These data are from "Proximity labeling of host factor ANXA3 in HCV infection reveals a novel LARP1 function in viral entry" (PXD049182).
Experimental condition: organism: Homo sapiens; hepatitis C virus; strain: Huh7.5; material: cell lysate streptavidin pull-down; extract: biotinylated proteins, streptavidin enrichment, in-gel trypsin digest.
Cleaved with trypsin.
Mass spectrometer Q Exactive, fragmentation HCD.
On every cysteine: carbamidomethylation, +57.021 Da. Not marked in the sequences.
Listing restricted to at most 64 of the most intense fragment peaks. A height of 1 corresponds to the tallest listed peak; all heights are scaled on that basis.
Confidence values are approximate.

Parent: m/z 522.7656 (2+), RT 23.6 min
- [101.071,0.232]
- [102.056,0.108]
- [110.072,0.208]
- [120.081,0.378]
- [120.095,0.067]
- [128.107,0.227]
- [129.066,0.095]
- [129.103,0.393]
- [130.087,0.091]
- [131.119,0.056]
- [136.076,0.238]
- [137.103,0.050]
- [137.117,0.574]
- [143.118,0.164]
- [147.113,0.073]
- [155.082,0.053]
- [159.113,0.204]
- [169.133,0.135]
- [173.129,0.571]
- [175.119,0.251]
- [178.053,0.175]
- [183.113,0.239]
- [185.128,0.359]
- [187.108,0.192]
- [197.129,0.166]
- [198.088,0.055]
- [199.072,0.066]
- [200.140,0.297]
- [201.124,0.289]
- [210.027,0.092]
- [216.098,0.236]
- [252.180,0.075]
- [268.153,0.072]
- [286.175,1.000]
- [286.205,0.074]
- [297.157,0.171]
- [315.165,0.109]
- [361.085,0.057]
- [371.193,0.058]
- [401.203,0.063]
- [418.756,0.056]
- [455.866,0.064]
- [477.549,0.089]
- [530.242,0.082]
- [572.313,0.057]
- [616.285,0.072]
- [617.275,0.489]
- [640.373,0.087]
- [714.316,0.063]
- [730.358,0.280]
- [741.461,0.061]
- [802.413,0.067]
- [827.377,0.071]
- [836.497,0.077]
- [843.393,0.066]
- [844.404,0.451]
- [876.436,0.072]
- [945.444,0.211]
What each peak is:
y1 +R[+10.0083]: 185.128
y2 +T: 286.175
y3 +D: 401.203
y4 +E: 530.242
y5 +S: 617.275
y6 +L: 730.358
y7 +N: 844.404
y8 +T: 945.444
b2 +VT: 201.124
b3 +N: 315.165
y7-17: 827.377
b2-18: 183.113
b3-18: 297.157
a2: 173.129
int(TN-18): 198.088
int(TN): 216.098
imm(E): 102.056
Top candidate: VTNLSEDTR[+10.0083]
Match confidence: 99%
Chemical formula: C35[13C]6H71N9[15N]4O18; Calculated mass: 1043.5123 Da; Explained intensity: 46%; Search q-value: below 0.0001; Precursor neutral mass: 1043.517 Da; Residues the ladder does not order: none